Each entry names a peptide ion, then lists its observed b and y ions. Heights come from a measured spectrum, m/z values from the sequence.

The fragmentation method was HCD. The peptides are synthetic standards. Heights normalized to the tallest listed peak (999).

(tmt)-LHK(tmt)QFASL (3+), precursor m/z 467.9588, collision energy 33
110.071 | 49 = imm(H)
132.102 | 213 = y1
219.134 | 377 = y2
240.660 | 180 = b2^2
290.171 | 16 = y3
343.254 | 115 = b1
419.289 | 885 = b3^2
480.313 | 49 = b2
483.318 | 999 = b4^2
556.853 | 573 = b5^2
592.371 | 508 = b6^2
635.887 | 197 = b7^2

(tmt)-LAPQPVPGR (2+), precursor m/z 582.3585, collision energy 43
175.119 | 430 = y1
232.140 | 30 = y2
329.193 | 549 = y3
343.254 | 859 = b1
411.235 | 30 = y8^2
414.291 | 999 = b2
428.262 | 30 = y4
511.344 | 60 = b3
525.314 | 360 = y5
639.403 | 649 = b4
653.373 | 20 = y6
736.456 | 20 = b5
750.426 | 390 = y7
821.463 | 230 = y8
835.524 | 60 = b6

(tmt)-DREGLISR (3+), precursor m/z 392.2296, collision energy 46
175.119 | 999 = y1
251.153 | 160 = b2^2
262.151 | 529 = y2
315.674 | 100 = b3^2
344.185 | 270 = b4^2
345.197 | 420 = b1
375.235 | 410 = y3
400.727 | 50 = b5^2
415.746 | 50 = y7^2
488.319 | 100 = y4
501.298 | 10 = b2
545.341 | 270 = y5
674.383 | 140 = y6
687.362 | 60 = b4
800.446 | 20 = b5

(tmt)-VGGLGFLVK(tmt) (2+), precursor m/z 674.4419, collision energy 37
329.239 | 609 = b1
376.276 | 999 = y1
386.260 | 190 = b2
443.282 | 290 = b3
475.344 | 440 = y2
556.366 | 300 = b4
588.428 | 310 = y3
613.387 | 280 = b5
735.497 | 140 = y4
760.456 | 500 = b6
792.518 | 460 = y5
873.540 | 549 = b7
905.602 | 100 = y6
962.624 | 160 = y7
972.608 | 400 = b8
1019.645 | 749 = y8

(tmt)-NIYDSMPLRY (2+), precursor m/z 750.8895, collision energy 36
182.081 | 40 = y1
338.182 | 70 = y2
344.213 | 599 = b1
457.297 | 320 = b2
548.319 | 150 = y4
620.361 | 160 = b3
679.360 | 80 = y5
735.387 | 999 = b4
766.392 | 999 = y6
822.419 | 599 = b5
881.419 | 180 = y7
953.460 | 460 = b6
1044.482 | 200 = y8
1157.566 | 120 = y9
1163.597 | 90 = b8

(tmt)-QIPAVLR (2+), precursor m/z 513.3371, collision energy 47
175.119 | 819 = y1
288.203 | 80 = y2
358.229 | 999 = b1
387.271 | 30 = y3
458.309 | 40 = y4
471.313 | 789 = b2
555.361 | 300 = y5
568.366 | 70 = b3
639.403 | 440 = b4
668.445 | 80 = y6
738.471 | 70 = b5

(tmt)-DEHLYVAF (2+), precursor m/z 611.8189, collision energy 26
166.086 | 30 = y1
237.123 | 50 = y2
336.192 | 20 = y3
345.197 | 20 = b1
362.695 | 579 = b4^2
444.227 | 999 = b5^2
474.240 | 20 = b2
493.761 | 609 = b6^2
499.255 | 10 = y4
529.279 | 250 = b7^2
611.299 | 100 = b3
724.383 | 120 = b4
887.446 | 60 = b5
986.514 | 20 = b6

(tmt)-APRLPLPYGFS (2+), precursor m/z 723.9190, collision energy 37
106.050 | 20 = y1
253.118 | 210 = y2
301.207 | 599 = b1
310.140 | 30 = y3
382.753 | 130 = b5^2
439.295 | 430 = b6^2
473.203 | 90 = y4
487.821 | 639 = b7^2
525.293 | 40 = y9^2
554.361 | 210 = b3
569.353 | 440 = b8^2
570.256 | 649 = y5
597.863 | 999 = b9^2
667.445 | 80 = b4
671.398 | 480 = b10^2
683.340 | 50 = y6
764.498 | 40 = b5
780.393 | 80 = y7
877.582 | 549 = b6
893.477 | 40 = y8
974.635 | 20 = b7
1049.578 | 20 = y9
1137.698 | 90 = b8
1146.631 | 699 = y10
1194.720 | 280 = b9

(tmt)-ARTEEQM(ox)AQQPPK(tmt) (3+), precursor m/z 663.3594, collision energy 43
229.158 | 20 = b2^2
237.168 | 110 = y2^2
285.694 | 180 = y3^2
344.203 | 70 = b4^2
376.276 | 879 = y1
408.724 | 160 = b5^2
457.308 | 20 = b2
472.754 | 300 = b6^2
473.328 | 999 = y2
522.789 | 20 = y7^2
546.271 | 130 = b7^2
570.381 | 659 = y3
581.790 | 60 = b8^2
645.819 | 60 = b9^2
698.440 | 20 = y4
816.441 | 70 = b5
944.500 | 60 = b6

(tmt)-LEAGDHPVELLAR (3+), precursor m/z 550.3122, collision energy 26
175.119 | 80 = y1
246.156 | 30 = y2
343.254 | 10 = b1
359.240 | 50 = y3
399.248 | 999 = y7^2
426.724 | 829 = b6^2
467.777 | 180 = y8^2
472.324 | 120 = y4
475.251 | 70 = b7^2
524.785 | 150 = b8^2
525.291 | 80 = y9^2
543.334 | 20 = b3
589.320 | 220 = y11^2
600.355 | 20 = b4
601.367 | 350 = y5
645.848 | 90 = b10^2
653.841 | 20 = y12^2
700.435 | 170 = y6
702.390 | 60 = b11^2
715.382 | 679 = b5
737.909 | 50 = b12^2
797.488 | 849 = y7
852.441 | 440 = b6

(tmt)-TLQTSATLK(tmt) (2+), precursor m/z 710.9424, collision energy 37
331.218 | 759 = b1
376.276 | 999 = y1
444.302 | 490 = b2
489.360 | 230 = y2
572.361 | 619 = b3
590.407 | 350 = y3
661.445 | 200 = y4
673.408 | 230 = b4
748.477 | 250 = y5
760.440 | 280 = b5
831.477 | 260 = b6
849.524 | 330 = y6
932.525 | 280 = b7
977.583 | 300 = y7
1090.667 | 270 = y8